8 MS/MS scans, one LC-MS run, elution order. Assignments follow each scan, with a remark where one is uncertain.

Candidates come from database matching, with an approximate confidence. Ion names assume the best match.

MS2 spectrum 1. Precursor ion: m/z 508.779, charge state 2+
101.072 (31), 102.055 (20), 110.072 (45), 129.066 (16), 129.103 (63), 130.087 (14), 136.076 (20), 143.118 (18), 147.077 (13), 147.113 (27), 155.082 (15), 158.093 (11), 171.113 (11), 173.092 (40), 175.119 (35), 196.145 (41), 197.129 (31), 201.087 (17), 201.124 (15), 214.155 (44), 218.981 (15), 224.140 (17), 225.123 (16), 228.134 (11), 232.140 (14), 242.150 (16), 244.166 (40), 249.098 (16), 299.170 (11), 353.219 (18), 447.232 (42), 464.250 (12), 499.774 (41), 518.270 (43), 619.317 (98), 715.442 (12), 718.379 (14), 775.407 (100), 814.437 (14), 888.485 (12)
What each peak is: 775.41 is y(9)+; 619.32 is y(7)+; 214.16 is a(2)+; 518.27 is y(6)+; 447.23 is y(5)+; 499.77 is parent-H2O++; 173.09 is TA internal; 175.12 is y(1)+; 101.07 is a(1)+; 143.12 is LG-CO internal; 224.14 is b(2)-H2O+; 242.15 is b(2)+; 129.07 is AG internal; 225.12 is b(2)-NH3+; 155.08 is TA-H2O internal; 201.12 is VT internal; 232.14 is y(2)+; 718.38 is y(8)+; 888.49 is y(10)+; 158.09 is y(1)-NH3+; 299.17 is b(3)+; 171.11 is LG internal
Sequences that fit:
1. QLGVTAGASGR (prob. 99%)
Modified residues: none | Calculated mass: 1015.5411 Da | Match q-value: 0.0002 | Residues whose order the peaks leave open: G7-S9

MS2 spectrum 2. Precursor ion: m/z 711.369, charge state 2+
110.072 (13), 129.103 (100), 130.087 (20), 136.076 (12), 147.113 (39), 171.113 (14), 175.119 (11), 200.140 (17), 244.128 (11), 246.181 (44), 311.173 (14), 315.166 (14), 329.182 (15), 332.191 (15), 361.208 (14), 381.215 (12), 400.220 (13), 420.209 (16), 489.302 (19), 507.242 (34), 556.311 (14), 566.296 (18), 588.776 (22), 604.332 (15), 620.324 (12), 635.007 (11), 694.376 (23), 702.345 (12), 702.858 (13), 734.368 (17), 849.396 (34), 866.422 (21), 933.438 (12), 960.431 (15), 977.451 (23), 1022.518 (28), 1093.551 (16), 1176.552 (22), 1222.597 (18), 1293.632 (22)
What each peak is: 129.10 is y(1)-H2O+; 246.18 is y(2)+; 147.11 is y(1)+; 849.40 is y(7)-NH3+; 1022.52 is y(9)+; 1293.63 is y(12)+; 588.78 is b(11)++; 1176.55 is b(11)+; 866.42 is y(7)+; 130.09 is y(1)-NH3+; 489.30 is y(4)+; 1222.60 is y(11)+; 200.14 is b(2)+; 1093.55 is y(10)+; 329.18 is b(3)+; 604.33 is y(5)+; 361.21 is y(3)+; 556.31 is b(6)+; 311.17 is b(3)-H2O+; 400.22 is b(4)+; 702.86 is parent-NH3++; 933.44 is b(9)+; 244.13 is DK internal
Sequences that fit:
1. KAEAGVFDDKDVK (prob. 99%)
Modified residues: none | Calculated mass: 1420.7198 Da | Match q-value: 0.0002 | Residues whose order the peaks leave open: G5-V6, F7-D8
Looks chimeric with: LGDGTQDNLSGSEK, charge 2, m/z 710.83; its peaks: 171.11 is b(2)+; 420.21 is y(4)+; 507.24 is y(5)+; 620.32 is y(6)+; 734.37 is y(7)+; 977.45 is y(9)+

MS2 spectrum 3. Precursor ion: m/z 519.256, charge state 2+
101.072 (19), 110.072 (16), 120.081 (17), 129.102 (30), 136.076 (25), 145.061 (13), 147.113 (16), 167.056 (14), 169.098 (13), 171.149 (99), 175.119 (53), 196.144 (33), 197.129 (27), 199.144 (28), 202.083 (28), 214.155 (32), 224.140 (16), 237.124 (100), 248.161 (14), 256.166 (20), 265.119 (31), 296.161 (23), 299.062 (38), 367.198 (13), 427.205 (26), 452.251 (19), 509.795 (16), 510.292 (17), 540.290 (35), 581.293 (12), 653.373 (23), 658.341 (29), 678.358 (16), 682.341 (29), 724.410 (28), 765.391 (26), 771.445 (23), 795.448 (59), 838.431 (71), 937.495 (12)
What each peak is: 175.12 is y(1)+; 202.08 is b(3)+; 765.39 is y(7)+; 120.08 is imm. F; 678.36 is y(6)+; 145.06 is b(2)+
Sequences that fit:
1. SGGASGFLADR (prob. 90%)
Modified residues: none | Calculated mass: 1036.4938 Da | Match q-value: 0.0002 | Residues whose order the peaks leave open: S1-G2, G6-D10
Looks chimeric with: QLAALLHDR, charge 2, m/z 518.80; its peaks: 427.21 is y(3)+; 540.29 is y(4)+; 653.37 is y(5)+; 724.41 is y(6)+; 795.45 is y(7)+

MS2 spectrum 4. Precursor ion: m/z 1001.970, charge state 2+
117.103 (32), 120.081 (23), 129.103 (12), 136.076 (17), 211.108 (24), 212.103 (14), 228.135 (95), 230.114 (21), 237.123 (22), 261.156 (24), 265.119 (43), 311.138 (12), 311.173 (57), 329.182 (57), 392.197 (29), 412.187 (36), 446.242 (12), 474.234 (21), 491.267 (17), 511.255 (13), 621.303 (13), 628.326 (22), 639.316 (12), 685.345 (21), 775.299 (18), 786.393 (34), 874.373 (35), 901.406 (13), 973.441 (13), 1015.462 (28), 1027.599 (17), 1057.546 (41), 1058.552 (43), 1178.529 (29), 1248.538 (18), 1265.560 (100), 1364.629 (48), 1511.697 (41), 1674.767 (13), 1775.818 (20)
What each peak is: 1265.56 is y(11)+; 228.14 is b(2)+; 329.18 is b(3)+; 311.17 is b(3)-H2O+; 1364.63 is y(12)+; 265.12 is TY internal; 1511.70 is y(13)+; 412.19 is TYF internal; 786.39 is y(7)+; 392.20 is y(3)+; 1178.53 is y(10)+; 1015.46 is y(9)+; 211.11 is b(2)-NH3+; 261.16 is y(2)+; 120.08 is imm. F; 628.33 is y(5)+; 237.12 is TY-CO internal; 685.35 is y(6)+; 230.11 is QT internal; 474.23 is b(4)-H2O+; 1775.82 is y(15)+; 1248.54 is y(11)-NH3+; 136.08 is imm. Y; 491.27 is y(4)+; 212.10 is QT-H2O internal; 511.26 is TYFV internal; 1674.77 is y(14)+; 621.30 is b(5)-H2O+; 129.10 is y(1)-H2O+; 639.32 is b(5)+; 311.14 is YF internal
Sequences that fit:
1. VQTYFVSYNDTGHVMNK (prob. 99%)
Modified residues: none | Calculated mass: 2001.9255 Da | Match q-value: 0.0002 | Residues whose order the peaks leave open: V1-Q2, N9-D10, N16-K17

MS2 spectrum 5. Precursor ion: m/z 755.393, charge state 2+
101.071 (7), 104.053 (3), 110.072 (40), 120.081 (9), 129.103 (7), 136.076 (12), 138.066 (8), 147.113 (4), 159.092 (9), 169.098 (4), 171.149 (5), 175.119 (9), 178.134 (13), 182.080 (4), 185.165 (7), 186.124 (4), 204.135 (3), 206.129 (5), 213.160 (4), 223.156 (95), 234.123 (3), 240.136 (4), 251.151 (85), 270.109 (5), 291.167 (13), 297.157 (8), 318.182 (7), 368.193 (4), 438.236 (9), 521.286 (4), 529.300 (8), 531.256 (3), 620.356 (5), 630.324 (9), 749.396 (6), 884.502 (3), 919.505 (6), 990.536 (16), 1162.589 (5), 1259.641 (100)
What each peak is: 1259.64 is y(13)+; 223.16 is a(2)+; 251.15 is b(2)+; 110.07 is imm. H; 990.54 is y(10)+; 120.08 is imm. F; 630.32 is y(13)++; 175.12 is y(1)+; 318.18 is VAF internal; 749.40 is y(7)+; 919.51 is y(9)+; 270.11 is PGD internal; 1162.59 is y(12)+; 620.36 is y(6)+; 521.29 is y(5)+
Sequences that fit:
1. HLPGDAGIEVAFAGR (prob. 99%)
Modified residues: none | Calculated mass: 1508.7736 Da | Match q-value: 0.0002 | Residues whose order the peaks leave open: H1-L2, G4-D5, G7-I8, A11-G14

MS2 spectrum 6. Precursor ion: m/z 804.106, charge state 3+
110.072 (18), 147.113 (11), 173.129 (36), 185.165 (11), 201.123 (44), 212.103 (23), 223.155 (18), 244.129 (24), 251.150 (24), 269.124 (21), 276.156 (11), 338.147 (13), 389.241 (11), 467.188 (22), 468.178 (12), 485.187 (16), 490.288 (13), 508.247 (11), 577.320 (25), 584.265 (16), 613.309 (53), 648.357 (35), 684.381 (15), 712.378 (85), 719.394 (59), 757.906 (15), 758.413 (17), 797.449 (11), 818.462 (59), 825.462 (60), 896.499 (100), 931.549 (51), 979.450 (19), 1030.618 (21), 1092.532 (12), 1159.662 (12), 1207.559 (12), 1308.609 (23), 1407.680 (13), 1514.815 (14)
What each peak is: 896.50 is b(8)+; 712.38 is b(6)+; 825.46 is b(7)+; 719.39 is y(7)+; 818.46 is y(8)+; 613.31 is b(5)+; 931.55 is y(9)+; 648.36 is y(6)+; 577.32 is y(5)+; 251.15 is b(2)+; 212.10 is PN internal; 269.12 is PNG internal; 1030.62 is y(10)+; 223.16 is a(2)+; 110.07 is imm. H; 758.41 is y(22)+++; 584.27 is PNGSEV internal; 684.38 is a(6)+; 757.91 is y(15)++; 1514.82 is y(15)+; 490.29 is y(4)+; 1159.66 is y(11)+; 147.11 is y(1)+; 276.16 is y(2)+; 389.24 is y(3)+
Sequences that fit:
1. HIYAQVIAPNGSEVLVAASTLEK (prob. 99%)
Modified residues: none | Calculated mass: 2409.2904 Da | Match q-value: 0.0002 | Residues whose order the peaks leave open: Y3-Q5, P9-S12

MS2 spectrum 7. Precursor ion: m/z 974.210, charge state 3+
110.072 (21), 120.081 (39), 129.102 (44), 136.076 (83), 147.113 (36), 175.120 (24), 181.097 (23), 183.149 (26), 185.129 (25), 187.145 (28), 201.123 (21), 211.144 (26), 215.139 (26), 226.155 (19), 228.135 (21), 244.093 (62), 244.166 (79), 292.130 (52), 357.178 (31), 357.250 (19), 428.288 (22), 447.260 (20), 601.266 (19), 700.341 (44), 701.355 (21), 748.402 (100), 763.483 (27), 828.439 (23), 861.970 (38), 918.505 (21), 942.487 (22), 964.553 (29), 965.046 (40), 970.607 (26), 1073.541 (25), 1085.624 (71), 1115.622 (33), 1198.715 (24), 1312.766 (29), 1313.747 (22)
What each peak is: 748.40 is b(14)++; 136.08 is imm. Y; 244.17 is y(2)+; 1085.62 is y(11)+; 244.09 is AGD internal; 292.13 is b(2)+; 700.34 is b(6)+; 129.10 is y(1)-H2O+; 861.97 is b(16)++; 147.11 is y(1)+; 357.18 is LAGD internal; 1312.77 is y(13)+; 187.15 is LT-CO internal; 215.14 is LT internal; 183.15 is PL-CO internal; 970.61 is y(10)+; 211.14 is PL internal; 185.13 is LA internal; 1198.72 is y(12)+; 828.44 is b(7)+; 428.29 is y(4)+; 918.51 is b(17)++; 201.12 is TV internal; 228.14 is IN internal; 110.07 is imm. H; 601.27 is b(5)+; 226.16 is y(2)-H2O+; 357.25 is y(3)+
Sequences that fit:
1. YQATHVKPLTLAGDINIDGTTVAIALPK (prob. 90%)
Modified residues: none | Calculated mass: 2919.6070 Da | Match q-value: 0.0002 | Residues whose order the peaks leave open: Y1-Q2, A3-H5, P8-D14, G19-I24

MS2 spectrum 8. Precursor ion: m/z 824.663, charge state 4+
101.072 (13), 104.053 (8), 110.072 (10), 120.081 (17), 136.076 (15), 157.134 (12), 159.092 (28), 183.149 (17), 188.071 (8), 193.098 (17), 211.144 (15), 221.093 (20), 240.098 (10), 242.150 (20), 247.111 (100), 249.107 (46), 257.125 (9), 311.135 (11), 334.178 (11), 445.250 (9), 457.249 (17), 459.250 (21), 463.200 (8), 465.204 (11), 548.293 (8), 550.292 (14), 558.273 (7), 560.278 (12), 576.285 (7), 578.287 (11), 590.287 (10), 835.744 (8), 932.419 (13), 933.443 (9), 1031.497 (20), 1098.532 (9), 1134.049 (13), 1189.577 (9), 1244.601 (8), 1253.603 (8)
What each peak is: 159.09 is imm. W; 1031.50 is y(18)-H2O++; 221.09 is b(2)+; 193.10 is a(2)+; 120.08 is imm. F; 136.08 is imm. Y; 101.07 is imm. Q; 334.18 is b(3)+; 110.07 is imm. H; 590.29 is b(5)+; 933.44 is y(16)++
Sequences that fit:
1. GYLQQALQQADTLEVGHGIGPVHHFHAWW (prob. 60%)

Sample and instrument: Digest: trypsin. MS/MS acquired on Q Exactive.